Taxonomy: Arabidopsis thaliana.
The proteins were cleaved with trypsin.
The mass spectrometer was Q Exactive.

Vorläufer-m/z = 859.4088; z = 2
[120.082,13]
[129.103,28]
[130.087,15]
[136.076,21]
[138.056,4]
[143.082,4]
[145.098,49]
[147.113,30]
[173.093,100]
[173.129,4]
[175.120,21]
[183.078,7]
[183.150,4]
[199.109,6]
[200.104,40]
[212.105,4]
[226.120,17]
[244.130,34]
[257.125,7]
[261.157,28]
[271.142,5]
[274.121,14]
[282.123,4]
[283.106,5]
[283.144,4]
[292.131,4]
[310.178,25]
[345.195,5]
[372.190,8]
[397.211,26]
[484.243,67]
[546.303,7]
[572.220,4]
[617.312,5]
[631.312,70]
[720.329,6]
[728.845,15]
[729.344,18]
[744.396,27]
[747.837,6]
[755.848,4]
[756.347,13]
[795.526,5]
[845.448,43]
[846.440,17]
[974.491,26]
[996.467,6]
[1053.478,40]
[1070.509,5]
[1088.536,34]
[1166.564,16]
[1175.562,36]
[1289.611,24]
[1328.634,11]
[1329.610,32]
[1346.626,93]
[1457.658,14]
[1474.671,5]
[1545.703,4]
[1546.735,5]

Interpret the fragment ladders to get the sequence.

The precursor sits at m/z 859.4088 with charge 2+, so the neutral mass is 1716.803 Da.

y ladder as read from the C-terminus, with water plus a proton (19.018) as the base:
y1 147.113: +128.095 = K
y2 310.178: +163.065 = Y
y3 397.211: +87.033 = S
y4 484.243: +87.032 = S
y5 631.312: +147.069 = F
y6 744.396: +113.084 = L/I
y7 845.448: +101.052 = T
y8 974.491: +129.043 = E
y9 1088.536: +114.045 = N
y10 1175.562: +87.026 = S
y11 1289.611: +114.049 = N
y12 1346.626: +57.015 = G
y13 1474.671: +128.045 = Q
How far from the last y ion to MH+? 243.14 = a gap that could be D + K, or R + S

b ladder, read from the N-terminal end, beginning with a proton (1.007):
b2 173.093: +172.086 = a gap that could be A + T
b3 244.130: +71.037 = A
b4 372.190: +128.060 = Q

That gives {172.086}AQGNSNETLFSSYK; these steps do not settle the rest. Leu and Ile weigh the same, so both are written L.

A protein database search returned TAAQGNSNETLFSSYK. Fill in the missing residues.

TA weighs 172.085, for the gap of 172.086.
Calculated mass 1716.795 Da; observed 1716.803 Da.

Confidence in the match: 99%
Identified fragments: 173.093: b2, 1346.626: y12, 631.312: y5, 484.243: y4, 145.098: a2, 845.448: y7, 200.104: AQ internal, 1175.562: y10, 1088.536: y9, 244.130: b3, 1329.610: y12-NH3, 147.113: y1, 129.103: y1-H2O, 744.396: y6, 974.491: y8, 397.211: y3, 310.178: y2, 1289.611: y11, 136.076: imm(Y), 729.344: y13-NH3²⁺, 226.120: b3-H2O, 130.087: y1-NH3, 728.845: y13-H2O²⁺, 1457.658: y13-NH3, 120.082: imm(F), 1328.634: y12-H2O, 372.190: b4, 257.125: AQG internal, 1070.509: y9-H2O, 271.142: AAQ internal, 1474.671: y13, 143.082: AA internal